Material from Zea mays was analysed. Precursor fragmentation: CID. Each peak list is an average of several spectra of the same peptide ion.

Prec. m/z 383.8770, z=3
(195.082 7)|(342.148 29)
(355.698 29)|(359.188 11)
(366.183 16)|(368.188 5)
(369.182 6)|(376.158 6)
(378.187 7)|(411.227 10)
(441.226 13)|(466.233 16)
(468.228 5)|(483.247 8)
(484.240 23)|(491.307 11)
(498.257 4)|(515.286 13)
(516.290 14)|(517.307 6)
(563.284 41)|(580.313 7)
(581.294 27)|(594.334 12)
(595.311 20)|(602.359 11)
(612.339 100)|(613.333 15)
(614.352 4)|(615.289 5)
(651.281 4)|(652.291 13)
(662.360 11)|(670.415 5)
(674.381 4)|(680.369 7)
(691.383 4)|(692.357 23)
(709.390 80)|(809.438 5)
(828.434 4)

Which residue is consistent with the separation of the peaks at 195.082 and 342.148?
The gap comes to 147.066. The residue that fits is phenylalanine (F), residue mass 147.068.

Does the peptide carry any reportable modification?
Negative.

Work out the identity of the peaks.
359.188 is y3 | 515.286 is y4 | 612.339 is y5 | 709.390 is y6 | 195.082 is b2 | 342.148 is b3 | 441.226 is b4 | 498.257 is y4-NH3 | 594.334 is y5-H2O | 595.311 is y5-NH3 | 691.383 is y6-H2O | 692.357 is y6-NH3 | 369.182 is internal RPD | 466.233 is internal PRPD | 563.284 is internal PPRPD | 613.333 is y5 iso1

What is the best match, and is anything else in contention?
GHFVPPRPDK (0.99)

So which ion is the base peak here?
m/z 612.339 is identified as y5, representing the last 5 residues (PRPDK), charge 1+.

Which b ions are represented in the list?
b2, b3 and b4.

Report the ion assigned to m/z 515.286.
m/z 515.286, ion y4, the last 4 residues (RPDK), charge 1+.

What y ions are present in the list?
y3, y4, y5 and y6.